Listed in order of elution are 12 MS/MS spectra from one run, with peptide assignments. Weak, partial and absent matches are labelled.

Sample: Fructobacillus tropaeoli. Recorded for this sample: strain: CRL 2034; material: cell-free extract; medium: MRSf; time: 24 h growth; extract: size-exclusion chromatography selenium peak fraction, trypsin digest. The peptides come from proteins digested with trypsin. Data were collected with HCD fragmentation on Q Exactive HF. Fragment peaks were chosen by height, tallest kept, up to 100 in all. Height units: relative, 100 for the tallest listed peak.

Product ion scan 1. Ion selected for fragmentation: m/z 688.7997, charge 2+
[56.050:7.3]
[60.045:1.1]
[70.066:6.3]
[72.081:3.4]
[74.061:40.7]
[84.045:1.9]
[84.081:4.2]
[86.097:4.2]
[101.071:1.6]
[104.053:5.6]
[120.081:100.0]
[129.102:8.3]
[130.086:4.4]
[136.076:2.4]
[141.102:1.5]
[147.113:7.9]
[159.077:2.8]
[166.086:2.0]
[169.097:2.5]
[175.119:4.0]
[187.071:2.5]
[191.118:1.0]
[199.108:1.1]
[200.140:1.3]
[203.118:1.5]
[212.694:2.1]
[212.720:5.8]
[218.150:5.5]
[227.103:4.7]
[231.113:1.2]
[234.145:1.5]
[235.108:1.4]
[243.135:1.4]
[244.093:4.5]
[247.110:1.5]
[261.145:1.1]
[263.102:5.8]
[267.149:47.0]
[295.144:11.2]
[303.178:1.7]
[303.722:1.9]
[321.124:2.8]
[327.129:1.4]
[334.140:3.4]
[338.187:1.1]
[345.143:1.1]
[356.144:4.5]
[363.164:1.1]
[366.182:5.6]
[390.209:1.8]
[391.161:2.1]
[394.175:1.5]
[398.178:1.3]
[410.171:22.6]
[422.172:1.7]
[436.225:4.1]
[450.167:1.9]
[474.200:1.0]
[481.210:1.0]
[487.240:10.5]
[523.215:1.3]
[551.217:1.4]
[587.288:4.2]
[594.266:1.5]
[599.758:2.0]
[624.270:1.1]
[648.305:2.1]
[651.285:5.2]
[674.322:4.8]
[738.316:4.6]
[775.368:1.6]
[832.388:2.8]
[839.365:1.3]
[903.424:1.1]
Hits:
1. FFDAGTSGGM(ox)SGAR | 0.99
Modified residues: oxidation on M10; Theoretical neutral mass: 1375.5827 Da; Precursor error: +1.6 ppm; Share of listed intensity explained: 68%; Backbone bonds with an ion: 10 of 13
Peak assignments: 60.045 [immonium S], 74.061 [immonium T], 104.053 [immonium M], 120.081 [immonium F], 159.077 [int. GT], 175.119 [y_1], 187.071 [int. DA], 235.108 [int. FD-CO], 244.093 [int. DAG], 263.102 [int. FD], 267.149 [a_2], 295.144 [b_2], 303.178 [y_3], 334.140 [int. FDA], 390.209 [y_4], 391.161 [int. FDAG], 410.171 [b_3], 481.210 [b_4], 587.288 [y_7-CH4SO], 594.266 [y_6], 651.285 [y_7], 674.322 [y_8-CH4SO], 738.316 [y_8], 775.368 [y_9-CH4SO], 832.388 [y_10-CH4SO], 839.365 [y_9], 903.424 [y_11-CH4SO]

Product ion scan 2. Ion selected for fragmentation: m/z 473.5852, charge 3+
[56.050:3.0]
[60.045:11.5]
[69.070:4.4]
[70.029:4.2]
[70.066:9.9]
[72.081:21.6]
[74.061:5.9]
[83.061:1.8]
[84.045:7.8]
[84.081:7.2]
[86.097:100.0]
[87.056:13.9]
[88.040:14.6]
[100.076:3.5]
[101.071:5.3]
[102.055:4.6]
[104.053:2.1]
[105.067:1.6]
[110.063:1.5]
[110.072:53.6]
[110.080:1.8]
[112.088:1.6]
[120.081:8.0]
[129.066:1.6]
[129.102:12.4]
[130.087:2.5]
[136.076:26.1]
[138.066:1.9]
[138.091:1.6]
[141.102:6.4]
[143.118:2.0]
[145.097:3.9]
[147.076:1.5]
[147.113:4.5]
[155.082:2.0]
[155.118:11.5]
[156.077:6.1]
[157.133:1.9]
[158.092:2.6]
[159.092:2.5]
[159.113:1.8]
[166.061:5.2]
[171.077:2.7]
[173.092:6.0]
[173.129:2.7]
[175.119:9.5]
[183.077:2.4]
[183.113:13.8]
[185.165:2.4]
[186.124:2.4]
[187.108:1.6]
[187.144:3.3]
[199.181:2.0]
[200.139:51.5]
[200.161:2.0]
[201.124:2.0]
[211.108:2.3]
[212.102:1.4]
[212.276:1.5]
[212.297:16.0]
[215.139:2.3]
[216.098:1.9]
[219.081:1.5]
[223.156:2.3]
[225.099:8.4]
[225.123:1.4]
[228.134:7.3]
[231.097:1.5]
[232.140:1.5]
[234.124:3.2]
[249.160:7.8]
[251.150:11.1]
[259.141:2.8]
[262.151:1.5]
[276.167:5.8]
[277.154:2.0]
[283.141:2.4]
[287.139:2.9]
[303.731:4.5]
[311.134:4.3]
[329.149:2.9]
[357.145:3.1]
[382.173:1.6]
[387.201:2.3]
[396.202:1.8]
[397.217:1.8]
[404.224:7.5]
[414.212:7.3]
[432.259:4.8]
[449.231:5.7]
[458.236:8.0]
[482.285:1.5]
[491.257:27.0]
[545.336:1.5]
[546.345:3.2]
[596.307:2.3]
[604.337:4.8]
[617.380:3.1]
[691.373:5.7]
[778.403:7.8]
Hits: unassigned

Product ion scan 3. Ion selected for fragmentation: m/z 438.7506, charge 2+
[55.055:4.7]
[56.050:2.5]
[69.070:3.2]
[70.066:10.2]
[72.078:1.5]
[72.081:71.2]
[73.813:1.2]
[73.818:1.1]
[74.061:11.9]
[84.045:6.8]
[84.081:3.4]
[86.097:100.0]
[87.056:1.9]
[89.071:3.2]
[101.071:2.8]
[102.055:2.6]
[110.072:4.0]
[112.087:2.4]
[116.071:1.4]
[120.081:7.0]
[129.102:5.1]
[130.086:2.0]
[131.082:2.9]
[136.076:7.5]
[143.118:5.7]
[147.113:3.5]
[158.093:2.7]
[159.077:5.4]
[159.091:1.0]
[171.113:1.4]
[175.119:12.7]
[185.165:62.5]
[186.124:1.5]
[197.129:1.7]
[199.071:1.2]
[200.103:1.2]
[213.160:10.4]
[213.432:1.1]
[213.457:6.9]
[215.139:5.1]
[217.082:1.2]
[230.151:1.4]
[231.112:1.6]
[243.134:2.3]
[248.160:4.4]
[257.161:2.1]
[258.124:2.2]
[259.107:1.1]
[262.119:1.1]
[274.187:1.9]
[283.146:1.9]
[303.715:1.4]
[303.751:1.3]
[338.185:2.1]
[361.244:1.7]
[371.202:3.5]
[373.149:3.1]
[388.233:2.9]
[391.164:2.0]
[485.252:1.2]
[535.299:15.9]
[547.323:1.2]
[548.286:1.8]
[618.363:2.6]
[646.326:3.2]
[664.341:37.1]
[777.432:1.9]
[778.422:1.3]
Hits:
1. VIEFNVR | 0.99
Modified residues: none; Theoretical neutral mass: 875.4865 Da; Precursor error: +0.2 ppm; Share of listed intensity explained: 74%; Backbone bonds with an ion: 6 of 6
Peak assignments: 72.081 [immonium V], 84.045 [immonium E-H2O], 86.097 [immonium L/I], 87.056 [immonium N], 102.055 [immonium E], 112.087 [immonium R-NH3], 120.081 [immonium F], 158.093 [y_1-NH3], 175.119 [y_1], 185.165 [a_2], 213.160 [b_2], 215.139 [int. IE-CO], 243.134 [int. IE], 257.161 [y_2-NH3], 262.119 [int. FN], 274.187 [y_2], 371.202 [y_3-NH3], 373.149 [int. EFN-H2O], 388.233 [y_3], 391.164 [int. EFN], 535.299 [y_4], 646.326 [y_5-H2O], 664.341 [y_5], 777.432 [y_6]

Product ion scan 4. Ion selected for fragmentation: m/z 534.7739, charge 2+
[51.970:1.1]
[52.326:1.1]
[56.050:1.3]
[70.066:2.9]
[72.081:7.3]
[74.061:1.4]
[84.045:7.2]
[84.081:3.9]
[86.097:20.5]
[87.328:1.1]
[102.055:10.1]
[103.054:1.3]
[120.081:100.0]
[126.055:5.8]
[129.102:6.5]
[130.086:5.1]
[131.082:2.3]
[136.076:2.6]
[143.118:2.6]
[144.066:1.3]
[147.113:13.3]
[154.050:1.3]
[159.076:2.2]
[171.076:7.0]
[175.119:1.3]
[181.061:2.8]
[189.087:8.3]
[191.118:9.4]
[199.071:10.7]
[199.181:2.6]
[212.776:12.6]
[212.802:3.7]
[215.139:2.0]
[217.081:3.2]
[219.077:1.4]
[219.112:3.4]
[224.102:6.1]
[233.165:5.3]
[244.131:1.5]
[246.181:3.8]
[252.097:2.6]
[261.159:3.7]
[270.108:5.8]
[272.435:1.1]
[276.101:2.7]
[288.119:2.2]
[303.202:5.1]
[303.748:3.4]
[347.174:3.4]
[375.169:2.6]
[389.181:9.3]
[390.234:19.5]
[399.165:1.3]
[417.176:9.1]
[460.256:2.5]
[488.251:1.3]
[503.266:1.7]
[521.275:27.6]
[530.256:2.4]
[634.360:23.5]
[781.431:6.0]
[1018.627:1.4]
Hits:
1. ESAFLMSGVK | 0.99
Modified residues: none; Theoretical neutral mass: 1067.5321 Da; Precursor error: +1.0 ppm; Share of listed intensity explained: 79%; Backbone bonds with an ion: 8 of 9
Peak assignments: 72.081 [immonium V], 84.045 [immonium E-H2O], 84.081 [immonium K-NH3], 86.097 [immonium L/I], 102.055 [a_1], 120.081 [immonium F], 129.102 [y_1-H2O], 130.086 [y_1-NH3], 131.082 [int. SA-CO], 147.113 [y_1], 159.076 [int. SA], 189.087 [a_2], 191.118 [int. AF-CO], 199.071 [b_2-H2O], 217.081 [b_2], 219.077 [int. MS], 219.112 [int. AF], 233.165 [int. FL-CO], 244.131 [int. SGV], 246.181 [y_2], 261.159 [int. FL], 270.108 [b_3-H2O], 276.101 [int. MSG], 288.119 [b_3], 303.202 [y_3], 375.169 [int. MSGV], 390.234 [y_4], 417.176 [b_4-H2O], 503.266 [y_5-H2O], 521.275 [y_5], 530.256 [b_5-H2O], 634.360 [y_6], 781.431 [y_7]

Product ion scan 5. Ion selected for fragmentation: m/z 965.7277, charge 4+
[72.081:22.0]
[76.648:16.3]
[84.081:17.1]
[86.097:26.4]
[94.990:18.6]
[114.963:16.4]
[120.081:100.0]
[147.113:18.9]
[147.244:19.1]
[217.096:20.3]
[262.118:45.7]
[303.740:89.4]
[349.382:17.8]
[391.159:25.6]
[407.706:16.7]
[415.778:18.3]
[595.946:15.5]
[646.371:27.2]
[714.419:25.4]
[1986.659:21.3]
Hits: no reliable match

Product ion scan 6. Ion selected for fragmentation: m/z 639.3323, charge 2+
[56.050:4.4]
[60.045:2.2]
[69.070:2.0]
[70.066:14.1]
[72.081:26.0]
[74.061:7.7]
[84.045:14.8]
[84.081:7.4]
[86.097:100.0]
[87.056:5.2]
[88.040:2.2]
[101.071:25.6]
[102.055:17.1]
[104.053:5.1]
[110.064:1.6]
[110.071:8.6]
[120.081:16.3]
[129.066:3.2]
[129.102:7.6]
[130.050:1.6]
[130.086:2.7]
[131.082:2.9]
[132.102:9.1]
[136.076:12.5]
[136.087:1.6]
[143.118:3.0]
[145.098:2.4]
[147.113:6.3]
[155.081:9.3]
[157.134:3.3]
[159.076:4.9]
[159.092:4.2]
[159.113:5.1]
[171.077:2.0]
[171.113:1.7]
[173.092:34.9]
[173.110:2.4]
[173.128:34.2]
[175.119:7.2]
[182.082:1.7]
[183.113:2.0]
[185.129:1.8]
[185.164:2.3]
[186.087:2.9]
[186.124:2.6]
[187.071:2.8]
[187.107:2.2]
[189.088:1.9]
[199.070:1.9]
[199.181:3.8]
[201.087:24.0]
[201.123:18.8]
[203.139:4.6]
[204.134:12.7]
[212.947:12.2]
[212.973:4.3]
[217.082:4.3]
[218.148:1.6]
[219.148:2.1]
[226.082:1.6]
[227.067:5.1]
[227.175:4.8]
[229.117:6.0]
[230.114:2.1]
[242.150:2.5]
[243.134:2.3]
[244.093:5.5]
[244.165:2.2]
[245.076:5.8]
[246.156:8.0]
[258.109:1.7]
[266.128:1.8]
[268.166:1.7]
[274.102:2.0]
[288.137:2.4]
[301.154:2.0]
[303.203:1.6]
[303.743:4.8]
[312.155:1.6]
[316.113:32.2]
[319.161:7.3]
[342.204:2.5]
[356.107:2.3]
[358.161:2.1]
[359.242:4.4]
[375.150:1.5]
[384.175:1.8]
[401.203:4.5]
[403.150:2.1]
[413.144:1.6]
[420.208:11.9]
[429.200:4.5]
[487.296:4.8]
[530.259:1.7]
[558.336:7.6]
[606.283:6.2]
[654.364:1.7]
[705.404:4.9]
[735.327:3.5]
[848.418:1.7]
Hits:
1. SLQDEFAQIAR | 0.80
Peak assignments: 60.045 [a_1], 84.045 [immonium E-H2O], 86.097 [immonium L/I], 88.040 [immonium D], 101.071 [immonium Q], 102.055 [immonium E], 120.081 [immonium F], 173.128 [a_2], 175.119 [y_1], 183.113 [b_2-H2O], 201.123 [b_2], 246.156 [y_2], 312.155 [b_3-NH3], 359.242 [y_3], 487.296 [y_4], 530.259 [y_9-H2O++], 558.336 [y_5], 705.404 [y_6]

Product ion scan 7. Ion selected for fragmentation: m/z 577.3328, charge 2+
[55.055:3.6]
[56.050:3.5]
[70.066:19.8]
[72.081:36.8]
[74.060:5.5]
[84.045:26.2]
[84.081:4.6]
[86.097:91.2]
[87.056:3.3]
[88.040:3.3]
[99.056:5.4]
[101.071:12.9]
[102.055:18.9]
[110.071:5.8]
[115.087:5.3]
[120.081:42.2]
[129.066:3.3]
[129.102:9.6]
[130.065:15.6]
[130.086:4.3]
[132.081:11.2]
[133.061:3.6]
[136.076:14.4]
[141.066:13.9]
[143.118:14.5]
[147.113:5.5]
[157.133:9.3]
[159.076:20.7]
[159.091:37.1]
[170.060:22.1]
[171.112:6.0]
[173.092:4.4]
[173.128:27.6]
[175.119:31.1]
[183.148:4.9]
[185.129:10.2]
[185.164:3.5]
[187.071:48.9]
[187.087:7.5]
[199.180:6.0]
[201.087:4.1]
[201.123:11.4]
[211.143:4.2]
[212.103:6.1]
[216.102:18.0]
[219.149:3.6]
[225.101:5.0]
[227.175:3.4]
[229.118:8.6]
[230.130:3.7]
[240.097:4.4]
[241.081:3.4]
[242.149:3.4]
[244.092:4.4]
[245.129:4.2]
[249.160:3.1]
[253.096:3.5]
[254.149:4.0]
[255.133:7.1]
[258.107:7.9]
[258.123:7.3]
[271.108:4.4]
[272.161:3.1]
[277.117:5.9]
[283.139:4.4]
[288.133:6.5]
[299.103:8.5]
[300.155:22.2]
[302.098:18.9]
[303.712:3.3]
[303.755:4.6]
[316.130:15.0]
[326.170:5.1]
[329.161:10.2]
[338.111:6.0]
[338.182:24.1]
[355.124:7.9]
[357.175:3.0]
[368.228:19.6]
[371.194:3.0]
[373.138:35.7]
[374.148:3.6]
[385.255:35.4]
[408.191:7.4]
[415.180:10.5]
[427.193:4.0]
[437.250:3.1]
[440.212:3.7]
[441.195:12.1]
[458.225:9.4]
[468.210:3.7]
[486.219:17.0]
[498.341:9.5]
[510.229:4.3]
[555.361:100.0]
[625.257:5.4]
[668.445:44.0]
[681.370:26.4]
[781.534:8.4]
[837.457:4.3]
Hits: none found

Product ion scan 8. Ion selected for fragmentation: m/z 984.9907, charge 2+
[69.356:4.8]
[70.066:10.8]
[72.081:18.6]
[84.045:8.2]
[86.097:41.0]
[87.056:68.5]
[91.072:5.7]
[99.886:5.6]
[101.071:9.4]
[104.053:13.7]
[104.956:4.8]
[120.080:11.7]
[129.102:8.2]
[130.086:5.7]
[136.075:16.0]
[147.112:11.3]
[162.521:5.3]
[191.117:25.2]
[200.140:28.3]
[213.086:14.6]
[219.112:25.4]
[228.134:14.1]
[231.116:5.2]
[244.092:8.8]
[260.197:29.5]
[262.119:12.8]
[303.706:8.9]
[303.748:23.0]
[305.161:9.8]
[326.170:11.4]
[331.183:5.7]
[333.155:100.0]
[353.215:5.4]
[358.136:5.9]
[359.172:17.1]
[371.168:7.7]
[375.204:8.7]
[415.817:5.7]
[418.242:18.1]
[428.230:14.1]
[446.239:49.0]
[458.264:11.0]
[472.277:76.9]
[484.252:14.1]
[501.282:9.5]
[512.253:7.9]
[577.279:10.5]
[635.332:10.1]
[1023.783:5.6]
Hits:
1. AFNLMVSTINENYPDLK | 0.99
Modified residues: none; Theoretical neutral mass: 1967.9663 Da; Precursor error: +0.3 ppm; Share of listed intensity explained: 83%; Backbone bonds with an ion: 8 of 16
Peak assignments: 70.066 [immonium P], 72.081 [immonium V], 84.045 [immonium E-H2O], 86.097 [immonium L/I], 87.056 [immonium N], 104.053 [immonium M], 120.080 [immonium F], 129.102 [y_1-H2O], 130.086 [y_1-NH3], 136.075 [immonium Y], 147.112 [y_1], 191.117 [a_2], 200.140 [int. NL-CO], 213.086 [int. PD], 219.112 [b_2], 228.134 [int. NL], 231.116 [int. MV], 244.092 [int. NE], 260.197 [y_2], 262.119 [int. FN], 305.161 [a_3], 326.170 [int. PDL], 333.155 [b_3], 358.136 [int. NEN], 359.172 [int. NLM], 375.204 [int. FNL], 418.242 [a_4], 428.230 [b_4-H2O], 446.239 [b_4], 472.277 [y_4], 577.279 [b_5], 635.332 [y_5]

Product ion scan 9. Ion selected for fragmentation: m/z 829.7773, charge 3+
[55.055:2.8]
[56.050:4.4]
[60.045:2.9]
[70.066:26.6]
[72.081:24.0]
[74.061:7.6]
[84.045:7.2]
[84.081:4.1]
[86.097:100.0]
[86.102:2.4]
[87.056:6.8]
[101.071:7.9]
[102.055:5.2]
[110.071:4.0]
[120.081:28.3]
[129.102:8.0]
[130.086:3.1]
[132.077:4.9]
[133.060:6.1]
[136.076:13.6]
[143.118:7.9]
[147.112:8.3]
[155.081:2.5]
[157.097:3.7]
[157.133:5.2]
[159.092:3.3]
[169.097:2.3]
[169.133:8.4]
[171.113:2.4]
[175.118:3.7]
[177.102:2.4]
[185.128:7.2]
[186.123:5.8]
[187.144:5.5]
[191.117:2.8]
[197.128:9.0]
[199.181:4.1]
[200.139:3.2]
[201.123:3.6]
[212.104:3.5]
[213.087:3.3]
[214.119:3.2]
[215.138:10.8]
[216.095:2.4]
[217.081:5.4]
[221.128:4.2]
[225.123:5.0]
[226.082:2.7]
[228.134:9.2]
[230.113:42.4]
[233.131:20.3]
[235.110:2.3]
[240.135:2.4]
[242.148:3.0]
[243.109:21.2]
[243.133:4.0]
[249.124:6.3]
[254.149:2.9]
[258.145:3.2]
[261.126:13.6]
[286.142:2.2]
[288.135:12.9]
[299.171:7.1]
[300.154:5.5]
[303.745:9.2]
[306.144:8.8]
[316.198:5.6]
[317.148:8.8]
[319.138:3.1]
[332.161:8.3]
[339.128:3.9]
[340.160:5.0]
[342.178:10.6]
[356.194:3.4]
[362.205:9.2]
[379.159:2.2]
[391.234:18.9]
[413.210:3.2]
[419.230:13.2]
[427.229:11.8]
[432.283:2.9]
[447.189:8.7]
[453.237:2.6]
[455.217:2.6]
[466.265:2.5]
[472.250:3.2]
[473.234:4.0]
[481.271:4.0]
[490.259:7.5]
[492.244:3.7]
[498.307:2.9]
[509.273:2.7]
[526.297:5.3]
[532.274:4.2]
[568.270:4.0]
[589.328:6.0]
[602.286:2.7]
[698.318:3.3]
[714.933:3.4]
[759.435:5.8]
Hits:
1. FTGIPNQLDQLTISEAGIVQSQK | 0.85
Modified residues: none; Theoretical neutral mass: 2486.3017 Da; Precursor error: +3.4 ppm; Share of listed intensity explained: 47%; Backbone bonds with an ion: 8 of 22
Peak assignments: 60.045 [immonium S], 70.066 [immonium P], 72.081 [immonium V], 74.061 [y_1++], 84.045 [immonium E-H2O], 84.081 [immonium K-NH3], 86.097 [immonium L/I], 87.056 [immonium N], 101.071 [immonium Q], 102.055 [immonium E], 120.081 [immonium F], 129.102 [y_1-H2O], 130.086 [y_1-NH3], 147.112 [y_1], 221.128 [a_2], 242.148 [int. AGI], 249.124 [b_2], 258.145 [y_2-NH3], 288.135 [b_3-H2O], 306.144 [b_3], 340.160 [int. PNQ], 356.194 [int. NQL], 362.205 [y_3], 391.234 [a_4], 419.230 [b_4], 472.250 [y_4-H2O], 473.234 [y_4-NH3], 490.259 [y_4], 568.270 [int. PNQLD], 589.328 [y_5], 759.435 [y_7]

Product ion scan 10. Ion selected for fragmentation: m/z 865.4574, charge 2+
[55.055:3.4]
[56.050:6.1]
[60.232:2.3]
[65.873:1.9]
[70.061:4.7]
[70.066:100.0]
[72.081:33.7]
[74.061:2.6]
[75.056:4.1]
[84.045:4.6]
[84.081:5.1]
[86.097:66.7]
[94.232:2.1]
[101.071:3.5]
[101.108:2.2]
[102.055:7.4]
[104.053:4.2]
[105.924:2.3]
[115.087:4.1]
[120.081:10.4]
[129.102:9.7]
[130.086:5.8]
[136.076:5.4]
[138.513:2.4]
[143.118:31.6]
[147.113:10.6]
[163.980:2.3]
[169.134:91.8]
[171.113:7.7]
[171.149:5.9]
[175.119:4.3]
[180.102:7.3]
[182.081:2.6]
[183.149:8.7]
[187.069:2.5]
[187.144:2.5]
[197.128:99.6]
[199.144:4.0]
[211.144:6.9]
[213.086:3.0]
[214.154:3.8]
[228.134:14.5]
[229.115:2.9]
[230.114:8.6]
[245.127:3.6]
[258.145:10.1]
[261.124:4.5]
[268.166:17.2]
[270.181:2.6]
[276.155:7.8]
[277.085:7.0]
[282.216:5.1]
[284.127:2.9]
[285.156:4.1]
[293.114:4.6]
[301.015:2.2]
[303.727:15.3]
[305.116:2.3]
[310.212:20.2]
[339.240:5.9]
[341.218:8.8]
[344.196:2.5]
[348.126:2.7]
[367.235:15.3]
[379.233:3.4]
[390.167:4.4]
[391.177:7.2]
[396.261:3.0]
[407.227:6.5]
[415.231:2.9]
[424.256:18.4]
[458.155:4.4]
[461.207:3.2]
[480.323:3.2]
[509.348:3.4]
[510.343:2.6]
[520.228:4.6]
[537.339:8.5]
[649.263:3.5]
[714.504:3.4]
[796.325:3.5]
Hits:
1. GIPVINLLNFEEDEK | 0.99
Modified residues: none; Theoretical neutral mass: 1728.8934 Da; Precursor error: +3.9 ppm; Share of listed intensity explained: 77%; Backbone bonds with an ion: 10 of 14
Peak assignments: 70.066 [immonium P], 72.081 [immonium V], 84.045 [immonium E-H2O], 84.081 [immonium K-NH3], 86.097 [immonium L/I], 101.108 [immonium K], 102.055 [immonium E], 120.081 [immonium F], 129.102 [y_1-H2O], 130.086 [y_1-NH3], 143.118 [a_2], 147.113 [y_1], 169.134 [int. PV-CO], 171.113 [b_2], 183.149 [int. IP-CO], 197.128 [int. PV], 211.144 [int. IP], 228.134 [int. IN], 258.145 [y_2-H2O], 268.166 [b_3], 276.155 [y_2], 310.212 [int. IPV], 339.240 [a_4], 341.218 [int. INL], 367.235 [b_4], 391.177 [y_3], 424.256 [int. PVIN], 480.323 [b_5], 520.228 [y_4], 537.339 [int. PVINL], 649.263 [y_5], 796.325 [y_6]

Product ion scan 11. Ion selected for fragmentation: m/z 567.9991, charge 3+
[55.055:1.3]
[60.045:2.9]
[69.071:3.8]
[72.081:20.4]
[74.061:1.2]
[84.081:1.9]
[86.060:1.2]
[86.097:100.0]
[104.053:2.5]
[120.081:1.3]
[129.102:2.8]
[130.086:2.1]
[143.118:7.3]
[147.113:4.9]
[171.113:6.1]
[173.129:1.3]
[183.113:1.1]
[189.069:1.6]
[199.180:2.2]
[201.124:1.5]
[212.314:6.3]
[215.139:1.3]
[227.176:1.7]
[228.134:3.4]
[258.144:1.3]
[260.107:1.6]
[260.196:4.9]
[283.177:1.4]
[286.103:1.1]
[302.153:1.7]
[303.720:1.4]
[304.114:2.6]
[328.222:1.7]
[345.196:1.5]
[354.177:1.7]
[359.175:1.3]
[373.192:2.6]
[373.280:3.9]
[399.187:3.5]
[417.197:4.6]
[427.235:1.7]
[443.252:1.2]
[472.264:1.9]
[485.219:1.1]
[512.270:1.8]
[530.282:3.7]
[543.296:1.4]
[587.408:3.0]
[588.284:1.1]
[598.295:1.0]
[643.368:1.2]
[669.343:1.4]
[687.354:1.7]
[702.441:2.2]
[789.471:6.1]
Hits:
1. VAGMLASGLISDTLLLK | 0.99
Modified residues: none; Theoretical neutral mass: 1700.9746 Da; Precursor error: +0.5 ppm; Share of listed intensity explained: 86%; Backbone bonds with an ion: 12 of 16
Peak assignments: 60.045 [immonium S], 72.081 [immonium V], 74.061 [y_1++], 84.081 [immonium K-NH3], 86.097 [immonium L/I], 104.053 [immonium M], 129.102 [y_1-H2O], 130.086 [y_1-NH3], 143.118 [a_2], 147.113 [y_1], 171.113 [b_2], 173.129 [int. IS-CO], 183.113 [int. IS-H2O], 189.069 [int. GM], 199.180 [int. LI-CO], 201.124 [int. IS], 215.139 [int. TL], 227.176 [int. LI], 228.134 [b_3], 258.144 [int. SGL], 260.107 [int. AGM], 260.196 [y_2], 286.103 [int. SDT-H2O], 302.153 [int. GML], 304.114 [int. SDT], 328.222 [int. TLL], 359.175 [b_4], 373.192 [int. AGML], 373.280 [y_3], 417.197 [int. ISDT], 443.252 [int. DTLL], 472.264 [b_5], 543.296 [b_6], 587.408 [y_5], 669.343 [b_8-H2O], 687.354 [b_8], 702.441 [y_6], 789.471 [y_7]

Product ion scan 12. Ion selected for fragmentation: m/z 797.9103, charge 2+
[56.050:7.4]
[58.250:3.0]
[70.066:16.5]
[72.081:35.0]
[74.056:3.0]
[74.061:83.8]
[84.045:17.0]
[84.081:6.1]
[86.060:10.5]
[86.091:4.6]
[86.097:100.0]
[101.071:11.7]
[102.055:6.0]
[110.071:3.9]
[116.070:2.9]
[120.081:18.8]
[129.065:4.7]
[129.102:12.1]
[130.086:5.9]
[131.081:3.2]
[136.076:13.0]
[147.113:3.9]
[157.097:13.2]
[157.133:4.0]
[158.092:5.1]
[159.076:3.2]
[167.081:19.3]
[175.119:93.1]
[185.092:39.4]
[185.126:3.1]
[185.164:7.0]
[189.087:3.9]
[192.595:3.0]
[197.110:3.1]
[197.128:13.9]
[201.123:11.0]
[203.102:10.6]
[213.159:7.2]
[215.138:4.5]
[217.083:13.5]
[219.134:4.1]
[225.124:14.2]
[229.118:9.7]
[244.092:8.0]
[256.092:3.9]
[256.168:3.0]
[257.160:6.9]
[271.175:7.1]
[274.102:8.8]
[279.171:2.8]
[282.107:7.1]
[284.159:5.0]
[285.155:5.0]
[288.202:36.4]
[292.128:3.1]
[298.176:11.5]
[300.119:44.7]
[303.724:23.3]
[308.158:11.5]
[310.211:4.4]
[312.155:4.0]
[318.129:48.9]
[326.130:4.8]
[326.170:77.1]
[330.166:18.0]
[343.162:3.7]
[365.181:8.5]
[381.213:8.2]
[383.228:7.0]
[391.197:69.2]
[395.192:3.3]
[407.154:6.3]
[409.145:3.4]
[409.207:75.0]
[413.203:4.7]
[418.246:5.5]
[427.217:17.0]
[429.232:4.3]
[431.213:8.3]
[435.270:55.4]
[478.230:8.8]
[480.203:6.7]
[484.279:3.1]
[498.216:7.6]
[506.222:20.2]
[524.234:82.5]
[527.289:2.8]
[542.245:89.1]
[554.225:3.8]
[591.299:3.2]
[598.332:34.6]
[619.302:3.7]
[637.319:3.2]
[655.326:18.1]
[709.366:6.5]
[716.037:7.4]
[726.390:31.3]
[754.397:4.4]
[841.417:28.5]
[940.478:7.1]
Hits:
1. (pyro)-QLTTDLVDQYFIR | 0.99
Modified residues: cyclisation to pyroglutamate on the N-terminus; Theoretical neutral mass: 1593.8039 Da; Precursor error: +1.4 ppm; Share of listed intensity explained: 78%; Backbone bonds with an ion: 11 of 12
Peak assignments: 72.081 [immonium V], 74.061 [immonium T], 84.045 [a_1], 86.097 [immonium L/I], 101.071 [immonium Q], 120.081 [immonium F], 136.076 [immonium Y], 158.092 [y_1-NH3], 175.119 [y_1], 185.092 [int. TT-H2O], 185.164 [int. LV-CO], 189.087 [int. TD-CO], 197.128 [a_2], 201.123 [int. DL-CO], 203.102 [int. TT], 213.159 [int. LV], 215.138 [int. LT], 217.083 [int. TD], 225.124 [b_2], 229.118 [int. DL], 244.092 [int. DQ], 271.175 [y_2-NH3], 288.202 [y_2], 292.128 [int. QY], 298.176 [a_3], 300.119 [int. TTD-H2O], 308.158 [b_3-H2O], 312.155 [int. TDL-H2O], 318.129 [int. TTD], 326.170 [b_3], 330.166 [int. TDL], 343.162 [int. VDQ], 407.154 [int. DQY], 409.207 [b_4-H2O], 418.246 [y_3-NH3], 427.217 [b_4], 429.232 [int. TDLV], 431.213 [int. LTTD], 435.270 [y_3], 506.222 [int. VDQY], 524.234 [b_5-H2O], 527.289 [y_8++], 542.245 [b_5], 554.225 [int. DQYF], 598.332 [y_4], 637.319 [b_6-H2O], 655.326 [b_6], 709.366 [y_5-NH3], 726.390 [y_5], 754.397 [b_7], 841.417 [y_6], 940.478 [y_7]